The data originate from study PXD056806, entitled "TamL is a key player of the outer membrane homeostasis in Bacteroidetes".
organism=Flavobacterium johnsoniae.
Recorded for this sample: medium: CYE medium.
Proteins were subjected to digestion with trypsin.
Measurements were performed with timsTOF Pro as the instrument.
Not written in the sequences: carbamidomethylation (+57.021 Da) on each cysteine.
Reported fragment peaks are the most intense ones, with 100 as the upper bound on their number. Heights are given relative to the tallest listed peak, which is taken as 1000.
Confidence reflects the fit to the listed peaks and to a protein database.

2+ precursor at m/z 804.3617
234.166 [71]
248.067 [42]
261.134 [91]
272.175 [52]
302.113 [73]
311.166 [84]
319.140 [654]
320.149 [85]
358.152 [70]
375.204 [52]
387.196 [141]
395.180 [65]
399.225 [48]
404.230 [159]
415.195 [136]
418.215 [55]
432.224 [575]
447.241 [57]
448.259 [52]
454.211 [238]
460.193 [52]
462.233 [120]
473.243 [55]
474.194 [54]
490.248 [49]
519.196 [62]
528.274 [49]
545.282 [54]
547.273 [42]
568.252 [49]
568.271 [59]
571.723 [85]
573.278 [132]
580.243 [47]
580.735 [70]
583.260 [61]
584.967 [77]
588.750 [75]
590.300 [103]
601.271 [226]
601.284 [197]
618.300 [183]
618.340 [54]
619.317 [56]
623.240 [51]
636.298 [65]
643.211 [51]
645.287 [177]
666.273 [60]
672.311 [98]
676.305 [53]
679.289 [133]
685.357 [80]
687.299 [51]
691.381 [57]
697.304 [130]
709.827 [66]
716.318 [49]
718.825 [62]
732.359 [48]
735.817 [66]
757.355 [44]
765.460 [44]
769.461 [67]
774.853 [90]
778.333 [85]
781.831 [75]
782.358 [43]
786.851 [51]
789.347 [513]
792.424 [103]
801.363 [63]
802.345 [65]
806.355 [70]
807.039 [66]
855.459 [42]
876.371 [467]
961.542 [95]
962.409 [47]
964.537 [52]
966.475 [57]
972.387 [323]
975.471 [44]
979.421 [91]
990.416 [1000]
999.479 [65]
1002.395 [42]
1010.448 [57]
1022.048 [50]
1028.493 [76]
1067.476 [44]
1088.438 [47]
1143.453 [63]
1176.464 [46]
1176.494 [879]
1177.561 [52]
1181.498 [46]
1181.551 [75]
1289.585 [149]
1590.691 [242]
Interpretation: GNFLWNSGMFCFK - very strong
PTMs: only the fixed ones; Chemical formula: C75H102N18O18S2; Theoretical neutral mass: 1606.7061 Da; Error: +1.7 ppm; Matched intensity: 57%; Cleavages seen: 8 of 12; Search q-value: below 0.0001; Observed mass: 1606.709 Da; Order not fixed by the main ion series: G1-N2, G8-M9, C11-K13
Interpreted peaks: 990.416 (y8); 1176.494 (y9); 319.140 (b3); 432.224 (b4); 789.347 (y6); 876.371 (y7); 972.387 (y8-H2O); 454.211 (y3); 601.271 (b5-NH3); 601.284 (y4); 618.300 (b5); 645.287 (y10(2+)); 404.230 (a4); 1289.585 (y10); 415.195 (b4-NH3); 588.750 (y9(2+)); 302.113 (b3-NH3); 709.827 (y11-H2O(2+)); 395.180 (y6(2+)); 636.298 (y10-H2O(2+)); 802.345 (b7-NH3); 801.363 (b7-H2O); 718.825 (y11(2+)); 447.241 (internal-FLW); 375.204 (internal-NFL); 732.359 (b6); 580.243 (y9-NH3(2+))